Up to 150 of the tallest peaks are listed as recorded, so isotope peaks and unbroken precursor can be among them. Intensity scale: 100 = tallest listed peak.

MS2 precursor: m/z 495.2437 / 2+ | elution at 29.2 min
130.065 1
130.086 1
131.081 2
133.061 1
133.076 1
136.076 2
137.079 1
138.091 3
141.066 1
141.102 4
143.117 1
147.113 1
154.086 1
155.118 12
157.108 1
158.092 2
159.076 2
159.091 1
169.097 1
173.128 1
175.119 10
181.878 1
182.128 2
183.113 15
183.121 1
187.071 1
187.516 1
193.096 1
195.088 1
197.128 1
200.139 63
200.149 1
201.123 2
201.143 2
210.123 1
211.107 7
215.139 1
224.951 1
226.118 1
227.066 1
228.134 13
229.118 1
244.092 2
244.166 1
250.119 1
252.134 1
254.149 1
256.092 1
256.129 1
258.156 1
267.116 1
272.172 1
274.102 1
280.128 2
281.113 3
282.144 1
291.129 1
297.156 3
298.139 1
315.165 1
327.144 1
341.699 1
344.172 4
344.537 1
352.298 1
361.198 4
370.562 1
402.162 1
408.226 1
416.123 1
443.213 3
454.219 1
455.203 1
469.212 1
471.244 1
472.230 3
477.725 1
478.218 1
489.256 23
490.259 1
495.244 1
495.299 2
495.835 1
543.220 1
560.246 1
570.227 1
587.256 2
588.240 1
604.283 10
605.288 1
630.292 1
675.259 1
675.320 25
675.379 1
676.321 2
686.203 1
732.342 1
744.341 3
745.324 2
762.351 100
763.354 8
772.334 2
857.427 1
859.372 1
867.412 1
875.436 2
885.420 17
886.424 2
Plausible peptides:
- NLSADQWR: 99%
Modified residues: none
Theoretical neutral mass: 988.4726 Da
Cleavages seen: 7 of 7
Fragment annotation: y1 = 175.119; y2 = 361.198; y3 = 489.256; y4 = 604.283; y5 = 675.320; y6 = 762.351; y7 = 875.436; b2 = 228.134; b3 = 315.165; y1-H2O = 157.108; y1-NH3 = 158.092; y2-NH3 = 344.172; y3-H2O = 471.244; y3-NH3 = 472.230; y4-NH3 = 587.256; y6-H2O = 744.341; y6-NH3 = 745.324; y7-H2O = 857.427; b2-H2O = 210.123; b2-NH3 = 211.107; b3-H2O = 297.156; b3-NH3 = 298.139; a2 = 200.139; precursor²⁺ = 495.244; internal SA-CO = 131.081; internal SA-H2O = 141.066; internal SA = 159.076; internal LS-CO = 173.128; internal LS-H2O = 183.113; internal AD = 187.071; internal LS = 201.123; internal DQ = 244.092; internal SAD-H2O = 256.092; internal SAD = 274.102; internal SADQ = 402.162; Imm-W = 159.091; a2 M+1 = 201.143; y3 M+1 = 490.259; y4 M+1 = 605.288; y5 M+1 = 676.321; y6 M+1 = 763.354

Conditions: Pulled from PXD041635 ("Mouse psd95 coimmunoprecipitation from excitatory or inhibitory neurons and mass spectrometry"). Sample: Mus musculus. Proteins were cut into peptides with trypsin. Spectra from LTQ, fragmentation method HCD.